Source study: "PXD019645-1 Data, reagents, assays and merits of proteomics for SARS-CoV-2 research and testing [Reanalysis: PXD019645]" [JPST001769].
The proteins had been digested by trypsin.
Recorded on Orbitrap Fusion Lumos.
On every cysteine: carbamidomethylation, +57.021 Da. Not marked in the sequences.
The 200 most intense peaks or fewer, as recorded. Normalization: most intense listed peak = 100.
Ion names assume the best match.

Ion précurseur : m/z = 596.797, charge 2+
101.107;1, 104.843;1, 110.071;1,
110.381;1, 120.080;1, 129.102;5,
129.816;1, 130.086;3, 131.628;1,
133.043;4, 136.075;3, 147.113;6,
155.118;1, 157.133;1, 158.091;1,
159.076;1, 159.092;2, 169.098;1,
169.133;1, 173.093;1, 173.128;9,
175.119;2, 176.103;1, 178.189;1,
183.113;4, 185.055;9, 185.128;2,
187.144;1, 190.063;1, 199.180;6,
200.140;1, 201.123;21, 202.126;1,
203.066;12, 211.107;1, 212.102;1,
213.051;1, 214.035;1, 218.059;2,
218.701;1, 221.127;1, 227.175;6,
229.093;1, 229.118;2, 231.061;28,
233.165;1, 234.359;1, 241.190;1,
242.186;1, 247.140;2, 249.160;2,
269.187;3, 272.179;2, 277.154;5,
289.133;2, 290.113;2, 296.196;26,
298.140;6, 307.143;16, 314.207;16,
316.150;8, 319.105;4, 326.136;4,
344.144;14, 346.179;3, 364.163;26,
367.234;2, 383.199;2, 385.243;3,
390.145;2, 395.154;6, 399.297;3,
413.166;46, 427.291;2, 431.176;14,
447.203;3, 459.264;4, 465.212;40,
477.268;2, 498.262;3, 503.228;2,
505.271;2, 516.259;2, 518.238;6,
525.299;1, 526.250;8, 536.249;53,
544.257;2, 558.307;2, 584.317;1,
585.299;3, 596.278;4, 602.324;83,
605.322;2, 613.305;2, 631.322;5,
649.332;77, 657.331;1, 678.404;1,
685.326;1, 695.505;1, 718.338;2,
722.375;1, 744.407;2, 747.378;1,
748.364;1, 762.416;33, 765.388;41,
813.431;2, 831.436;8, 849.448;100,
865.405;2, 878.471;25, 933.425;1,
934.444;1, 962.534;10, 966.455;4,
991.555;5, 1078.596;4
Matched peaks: y(1) +K (147.11), y(2) +C (307.14), y(3) +G (364.16), y(4) +T (465.21), y(5) +A (536.25), y(6) +L (649.33), y(7) +I (762.42), y(8) +S (849.45), y(9) +I (962.53), b(2) +DD (231.06), b(3) +I (344.14), b(4) +S (431.18), b(5) +I (544.26), y(1)-H2O (129.10), y(1)-NH3 (130.09), y(2)-H2O (289.13), y(2)-NH3 (290.11), y(4)-H2O (447.20), y(5)-H2O (518.24), y(6)-H2O (631.32), y(7)-H2O (744.41), y(8)-H2O (831.44), b(2)-H2O (213.05), b(3)-H2O (326.14), b(4)-H2O (413.17), b(5)-H2O (526.25), a(2) (203.07), a(3) (316.15), LA-CO internal (157.13), TG internal (159.08), AT internal (173.09), IS-CO internal (173.13), IS-H2O internal (183.11), LA internal (185.13), GC-CO internal (190.06), IL-CO internal (199.18), IS internal (201.12), GC internal (218.06), IL internal (227.18), DI internal (229.12), ISI-H2O internal (296.20), ISI internal (314.21), TGC internal (319.11), SILA internal (385.24), ATGC internal (390.15), ISIL internal (427.29), imm(K) (101.11), imm(C(cam)) (133.04), IS internal isotope (202.13)
Best hit: DDISILATGCK
ID confidence: 99%
Mods: only the fixed ones
Calculated mass: 1191.5805 Da
Intensity explained: 70%
Backbone bonds with an ion: 9 of 10
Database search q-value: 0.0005
Neutral mass: 1191.579 Da